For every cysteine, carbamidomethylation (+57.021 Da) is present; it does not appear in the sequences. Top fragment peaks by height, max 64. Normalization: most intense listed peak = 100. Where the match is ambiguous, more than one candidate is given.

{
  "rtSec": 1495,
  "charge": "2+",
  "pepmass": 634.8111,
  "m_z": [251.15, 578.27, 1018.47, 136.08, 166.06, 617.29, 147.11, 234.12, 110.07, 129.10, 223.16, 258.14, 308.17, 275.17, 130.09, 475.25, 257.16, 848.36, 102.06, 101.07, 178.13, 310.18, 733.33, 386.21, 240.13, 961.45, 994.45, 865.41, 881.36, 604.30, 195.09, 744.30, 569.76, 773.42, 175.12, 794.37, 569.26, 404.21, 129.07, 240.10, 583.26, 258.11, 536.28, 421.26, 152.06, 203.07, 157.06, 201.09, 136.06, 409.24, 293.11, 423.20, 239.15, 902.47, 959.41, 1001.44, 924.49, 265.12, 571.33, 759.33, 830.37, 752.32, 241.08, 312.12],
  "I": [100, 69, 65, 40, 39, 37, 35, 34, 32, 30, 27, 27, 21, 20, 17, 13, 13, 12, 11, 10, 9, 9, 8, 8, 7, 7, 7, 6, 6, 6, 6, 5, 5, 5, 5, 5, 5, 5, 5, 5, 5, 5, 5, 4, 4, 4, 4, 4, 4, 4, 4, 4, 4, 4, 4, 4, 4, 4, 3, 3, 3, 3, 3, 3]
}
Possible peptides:
#1 LHGLDEEAEQK - 0.99
Modified residues: none | Mass error: +2.5 ppm | Explained intensity: 69% | Bonds covered: 10 of 10 | Species: Homo sapiens | Observed mass: 1267.608 Da | Order not fixed by the main ion series: none
Marked peaks: 101.07 is imm. Q, 102.06 is imm. E, 110.07 is imm. H, 129.10 is y1-18, 130.09 is y1-17, 147.11 is y1, 195.09 is int(HG), 201.09 is int(EA), 223.16 is a2, 240.10 is int(EQ-18), 251.15 is b2, 257.16 is y2-18, 258.11 is int(EQ), 258.14 is y2-17, 275.17 is y2, 308.17 is b3, 386.21 is y3-18, 404.21 is y3, 421.26 is b4, 423.20 is int(HGLD), 475.25 is y4, 536.28 is b5, 569.26 is y10-18^2, 569.76 is y10-17^2, 578.27 is y10^2, 604.30 is y5, 733.33 is y6, 794.37 is b7, 848.36 is y7, 865.41 is b8, 961.45 is y8, 994.45 is b9, 1001.44 is y9-17, 1018.47 is y9

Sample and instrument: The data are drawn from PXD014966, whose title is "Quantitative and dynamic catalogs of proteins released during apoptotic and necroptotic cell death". This sample is of Homo sapiens origin. Urea denaturation and sonication, DTT reduction, iodoacetamide alkylation, LysC/trypsin overnight digestion, C18 StageTip cleanup; label-free LC-MS/MS on Orbitrap instruments. Experimental condition: time: 7 h; method: label-free. The peptides come from proteins digested with trypsin. The experiment used HCD for fragmentation.